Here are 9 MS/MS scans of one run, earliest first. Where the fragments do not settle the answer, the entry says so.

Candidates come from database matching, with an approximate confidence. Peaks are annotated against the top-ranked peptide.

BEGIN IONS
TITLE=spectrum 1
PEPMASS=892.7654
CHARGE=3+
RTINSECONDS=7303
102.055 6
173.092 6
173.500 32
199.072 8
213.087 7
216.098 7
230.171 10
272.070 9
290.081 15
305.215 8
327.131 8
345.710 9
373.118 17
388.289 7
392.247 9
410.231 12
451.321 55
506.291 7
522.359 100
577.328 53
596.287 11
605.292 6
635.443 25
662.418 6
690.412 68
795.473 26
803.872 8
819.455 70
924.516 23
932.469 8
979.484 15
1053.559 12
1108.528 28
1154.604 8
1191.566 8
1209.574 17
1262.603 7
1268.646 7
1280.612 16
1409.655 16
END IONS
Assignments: b6 932.47, immonium E 102.06, whole tag 305.22
Match: (tmtpro)-GPEESQPPQLYAAEDDETPAAR with an M+1 precursor
Probability correct: 55%
Other possibilities: (tmtpro)-NSLDSFGGRNQGGSSWEAPYSR (10%)
Different peptides fit this precursor.

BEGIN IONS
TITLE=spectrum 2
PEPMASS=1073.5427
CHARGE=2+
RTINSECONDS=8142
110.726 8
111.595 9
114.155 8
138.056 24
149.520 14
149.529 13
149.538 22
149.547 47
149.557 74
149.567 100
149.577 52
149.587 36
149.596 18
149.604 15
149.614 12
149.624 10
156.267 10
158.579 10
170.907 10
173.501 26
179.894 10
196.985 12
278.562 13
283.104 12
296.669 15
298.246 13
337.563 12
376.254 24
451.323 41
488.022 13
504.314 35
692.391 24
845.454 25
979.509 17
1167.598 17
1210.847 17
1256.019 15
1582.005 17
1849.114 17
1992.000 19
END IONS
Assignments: y1 451.32, y4 845.45, b1 376.25, b2 504.31, b4 692.39, b7 979.51
Match: (tmtpro)-AQTSSAESSFSFC(cam)K(tmtpro) with an M+1 precursor
Probability correct: 85%
Other possibilities: none

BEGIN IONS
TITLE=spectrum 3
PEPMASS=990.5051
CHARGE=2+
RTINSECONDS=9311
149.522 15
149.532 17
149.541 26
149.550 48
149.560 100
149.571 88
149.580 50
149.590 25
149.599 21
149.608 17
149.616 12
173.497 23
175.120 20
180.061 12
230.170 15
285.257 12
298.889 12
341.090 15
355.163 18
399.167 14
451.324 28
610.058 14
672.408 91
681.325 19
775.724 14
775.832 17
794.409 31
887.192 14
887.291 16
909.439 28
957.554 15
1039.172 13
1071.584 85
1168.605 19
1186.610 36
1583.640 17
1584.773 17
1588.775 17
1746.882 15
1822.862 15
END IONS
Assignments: y1 175.12, y6 672.41, y9 957.55, y10 1071.58, y11 1186.61, y14 1588.78, b3 681.33, b4 794.41, b5 909.44, y11-H2O 1168.61
Match: (tmtpro)-SEC(cam)LN(deam)NIGDSSPLIR
Probability correct: 99%
Other possibilities: none

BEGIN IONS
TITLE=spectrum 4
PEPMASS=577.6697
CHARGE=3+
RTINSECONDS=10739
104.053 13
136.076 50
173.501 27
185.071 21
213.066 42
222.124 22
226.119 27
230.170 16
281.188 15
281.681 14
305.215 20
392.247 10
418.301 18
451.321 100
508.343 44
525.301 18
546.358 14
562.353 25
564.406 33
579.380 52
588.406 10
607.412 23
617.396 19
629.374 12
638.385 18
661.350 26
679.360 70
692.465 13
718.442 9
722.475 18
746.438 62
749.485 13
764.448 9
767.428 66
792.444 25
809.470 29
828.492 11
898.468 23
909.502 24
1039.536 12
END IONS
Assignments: y1 451.32, y2 508.34, y3 607.41, b2 525.30, b3 638.39, b4 767.43, b5 898.47, y4-NH3 718.44, immonium M 104.05, immonium Y 136.08, whole tag 305.22
Match: (tmtpro)-GYLEMPQVGK(tmtpro) with an M+1 precursor
Probability correct: 99%
Other possibilities: none

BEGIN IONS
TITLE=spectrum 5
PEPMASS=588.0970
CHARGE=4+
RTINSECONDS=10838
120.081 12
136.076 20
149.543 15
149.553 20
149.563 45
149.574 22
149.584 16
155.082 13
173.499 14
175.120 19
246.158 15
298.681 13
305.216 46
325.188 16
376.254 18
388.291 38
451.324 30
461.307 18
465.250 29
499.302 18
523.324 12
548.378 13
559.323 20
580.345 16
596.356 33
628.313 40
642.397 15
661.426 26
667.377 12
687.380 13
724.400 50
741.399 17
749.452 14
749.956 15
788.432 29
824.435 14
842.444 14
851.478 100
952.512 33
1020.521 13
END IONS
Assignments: y1 175.12, y5 499.30, y6 596.36, y6++ 298.68, y9 851.48, y10++ 642.40, b1 376.25, b2 523.32, b3 580.35, b4 667.38, b5 724.40, b7 952.51, b9++ 749.45, int. PIGG 325.19, int. DIK(tmtpro) 661.43, immonium F 120.08, whole tag 305.22, b9++ isotope 749.96
Match: (tmtpro)-AFGSGIDIK(tmtpro)PGTPPIGGR with an M+1 precursor
Probability correct: 99%
Other possibilities: none

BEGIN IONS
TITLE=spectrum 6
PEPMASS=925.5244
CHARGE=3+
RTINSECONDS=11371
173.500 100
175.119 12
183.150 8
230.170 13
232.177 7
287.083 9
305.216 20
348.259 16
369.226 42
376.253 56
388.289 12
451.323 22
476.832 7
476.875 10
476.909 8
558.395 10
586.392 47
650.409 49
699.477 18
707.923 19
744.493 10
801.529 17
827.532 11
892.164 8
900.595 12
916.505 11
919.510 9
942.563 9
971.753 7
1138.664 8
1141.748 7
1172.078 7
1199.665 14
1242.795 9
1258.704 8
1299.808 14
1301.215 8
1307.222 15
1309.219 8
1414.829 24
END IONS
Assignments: y1 175.12, y3 369.23, y4 801.53, y5 900.60, y7 1141.75, y8 1242.80, y9 1299.81, y9++ 650.41, y10 1414.83, y10++ 707.92, y14++ 916.51, y19++ 1199.67, b1 376.25, b3 586.39, b4 699.48, b5 827.53, b6 942.56, a1 348.26, a3 558.40, prec-NH3+++ 919.51, whole tag 305.22
Match: (tmtpro)-APILQDC(cam)GSLN(deam)GTQIVK(tmtpro)PPR with an M+1 precursor
Probability correct: 90%
Other possibilities: none

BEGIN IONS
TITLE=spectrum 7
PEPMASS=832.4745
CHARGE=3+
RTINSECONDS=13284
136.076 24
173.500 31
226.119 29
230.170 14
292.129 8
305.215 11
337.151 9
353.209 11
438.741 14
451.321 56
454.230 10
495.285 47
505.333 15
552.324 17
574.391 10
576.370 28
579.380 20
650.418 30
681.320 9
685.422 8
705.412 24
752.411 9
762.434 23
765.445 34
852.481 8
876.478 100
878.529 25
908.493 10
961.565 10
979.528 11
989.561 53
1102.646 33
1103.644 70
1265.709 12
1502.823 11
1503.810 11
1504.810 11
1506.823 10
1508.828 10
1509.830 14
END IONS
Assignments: y1 451.32, y2 579.38, y10 1503.81, y10++ 752.41, b2 505.33, b4 762.43, b6 989.56, b6++ 495.29, immonium Y 136.08, whole tag 305.22, y10 isotope 1504.81
Match: (tmtpro)-TVQEARGTFYTARQQK(tmtpro) with an M+3 precursor
Probability correct: 50%
Other possibilities: none

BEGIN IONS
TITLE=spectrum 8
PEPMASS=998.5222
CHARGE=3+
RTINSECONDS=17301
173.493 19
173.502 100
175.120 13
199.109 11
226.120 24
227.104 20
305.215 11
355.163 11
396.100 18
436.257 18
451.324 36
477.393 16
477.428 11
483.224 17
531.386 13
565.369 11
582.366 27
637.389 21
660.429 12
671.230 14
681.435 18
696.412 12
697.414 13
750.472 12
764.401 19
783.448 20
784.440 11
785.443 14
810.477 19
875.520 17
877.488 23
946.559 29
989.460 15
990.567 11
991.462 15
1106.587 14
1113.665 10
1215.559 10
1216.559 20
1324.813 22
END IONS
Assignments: y1 451.32, y2 582.37, y3 681.44, y4 810.48, b2 531.39, b3 660.43, b5 875.52, b6 946.56, b7 1106.59, whole tag 305.22
Match: (tmtpro)-LLESQAC(cam)LQDSYDNLQEVMK(tmtpro) with an M+1 precursor
Probability correct: 85%
Other possibilities: none

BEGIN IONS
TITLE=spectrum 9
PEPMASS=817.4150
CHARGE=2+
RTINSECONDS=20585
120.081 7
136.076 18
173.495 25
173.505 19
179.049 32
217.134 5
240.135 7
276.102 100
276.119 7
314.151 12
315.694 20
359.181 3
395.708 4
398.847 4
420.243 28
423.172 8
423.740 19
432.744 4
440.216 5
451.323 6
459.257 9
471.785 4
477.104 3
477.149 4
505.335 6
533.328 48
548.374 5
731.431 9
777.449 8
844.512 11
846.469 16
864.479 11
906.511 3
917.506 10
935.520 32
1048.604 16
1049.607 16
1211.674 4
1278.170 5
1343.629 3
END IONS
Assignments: y1 179.05, y2 276.10, y3 423.17, b1 420.24, b2 533.33, b4 777.45, b5 864.48, b6 935.52, b7 1048.60, b8 1211.67, b5-H2O 846.47, b6-H2O 917.51, a2 505.34, immonium F 120.08, immonium Y 136.08, b7 isotope 1049.61
Match: (tmtpro)-DIPFSAIYFPC(cam)
Probability correct: 99%
Other possibilities: none

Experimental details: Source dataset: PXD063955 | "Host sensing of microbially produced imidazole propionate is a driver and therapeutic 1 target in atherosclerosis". Sampled organism(s): Mus musculus. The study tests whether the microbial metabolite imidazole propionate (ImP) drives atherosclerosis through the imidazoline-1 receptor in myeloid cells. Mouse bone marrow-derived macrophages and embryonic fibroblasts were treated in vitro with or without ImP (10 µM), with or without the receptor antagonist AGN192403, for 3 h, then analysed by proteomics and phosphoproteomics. Digested with trypsin. Instrument: Orbitrap Fusion (fragmentation by HCD).